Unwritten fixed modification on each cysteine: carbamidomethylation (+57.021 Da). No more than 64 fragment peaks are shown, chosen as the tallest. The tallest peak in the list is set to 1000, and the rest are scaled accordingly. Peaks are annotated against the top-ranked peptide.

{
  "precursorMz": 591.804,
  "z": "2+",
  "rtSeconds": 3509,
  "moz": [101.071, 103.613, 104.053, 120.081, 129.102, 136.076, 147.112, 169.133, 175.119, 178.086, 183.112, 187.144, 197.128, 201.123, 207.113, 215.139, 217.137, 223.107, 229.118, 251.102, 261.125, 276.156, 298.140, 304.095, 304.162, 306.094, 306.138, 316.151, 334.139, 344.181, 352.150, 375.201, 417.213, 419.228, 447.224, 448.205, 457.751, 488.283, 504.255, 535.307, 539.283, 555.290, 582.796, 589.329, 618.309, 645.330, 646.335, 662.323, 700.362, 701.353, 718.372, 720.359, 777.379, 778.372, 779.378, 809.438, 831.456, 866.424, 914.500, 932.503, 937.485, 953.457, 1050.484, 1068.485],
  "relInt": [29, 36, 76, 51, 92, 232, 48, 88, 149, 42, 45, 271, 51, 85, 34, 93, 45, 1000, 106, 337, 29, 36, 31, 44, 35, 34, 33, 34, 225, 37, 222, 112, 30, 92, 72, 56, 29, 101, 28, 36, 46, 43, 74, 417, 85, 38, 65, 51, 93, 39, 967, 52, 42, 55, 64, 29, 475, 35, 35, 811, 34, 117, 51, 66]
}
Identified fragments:
223.107,a2
718.372,y6
932.503,y8
831.456,y7
589.329,y5
251.102,b2
187.144,internal-TI-CO
136.076,immonium Y
334.139,b3-H2O
352.150,b3
175.119,y1
375.201,y3
488.283,y4
215.139,internal-TI
700.362,y6-H2O
582.796,precursor-H2O 2+
447.224,b4-H2O
197.128,internal-TI-H2O
539.283,y9-H2O 2+
344.181,internal-TIE
914.500,y8-H2O
304.162,y2
457.751,y8-H2O 2+
Likeliest peptide: SYTIETIAER
Est. probability: 0.99
Could also be: -
Mods: none
Calculated mass: 1181.5928 Da
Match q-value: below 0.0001
Observed mass: 1181.593 Da
Order not fixed by the main ion series: S1-Y2
Probable co-eluting peptide: LDSFTGIGDEK, charge 2, m/z 591.29; its peaks: y1 147.112, b2 229.118, y2 276.156, b3 316.151, y4 448.205, y6 618.309, y8 866.424, y9 953.457, y10 1068.485

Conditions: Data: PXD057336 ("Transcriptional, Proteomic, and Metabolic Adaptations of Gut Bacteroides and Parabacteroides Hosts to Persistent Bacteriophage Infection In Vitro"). Proteins were digested with trypsin. Recorded with HCD fragmentation (instrument: Orbitrap Exploris 480).